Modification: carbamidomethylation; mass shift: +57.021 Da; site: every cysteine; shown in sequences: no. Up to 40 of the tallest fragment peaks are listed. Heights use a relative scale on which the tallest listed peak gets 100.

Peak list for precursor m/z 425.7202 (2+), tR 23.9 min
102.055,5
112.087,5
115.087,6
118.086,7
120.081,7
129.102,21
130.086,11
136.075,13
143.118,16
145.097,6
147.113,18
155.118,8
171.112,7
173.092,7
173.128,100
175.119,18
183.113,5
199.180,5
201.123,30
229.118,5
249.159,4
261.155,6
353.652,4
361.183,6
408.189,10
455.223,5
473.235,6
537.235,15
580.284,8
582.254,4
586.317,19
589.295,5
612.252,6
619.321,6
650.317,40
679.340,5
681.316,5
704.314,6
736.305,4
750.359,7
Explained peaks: 102.06 imm E, 129.10 y_1-H2O, 130.09 y_1-NH3, 147.11 y_1, 173.13 a_2, 183.11 b_2-H2O, 201.12 b_2, 261.16 y_2, 408.19 y_3, 473.24 y_4-CH4SO, 537.24 y_4, 586.32 y_5-CH4SO, 650.32 y_5
Putative peptide: SLLEM[Oxidation]NK 99%
Molecular formula: C35H63N9O13S
Theoretical neutral mass: 849.4266 Da
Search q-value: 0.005
Organism: Marchantia polymorpha
Precursor neutral mass: 849.426 Da

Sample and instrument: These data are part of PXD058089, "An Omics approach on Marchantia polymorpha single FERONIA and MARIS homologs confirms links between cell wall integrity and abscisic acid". The sample was sourced from Marchantia polymorpha. The sample: run type: fraction series; material: thallus with rhizoids; pooled conditions: Tak-1, Tak-2, Mpfer-1, Mpmri-1; extract: strong cation exchange fractionation; fraction: SCX fraction 5. Protein digestion was performed with trypsin. Acquired on Q Exactive Plus with HCD.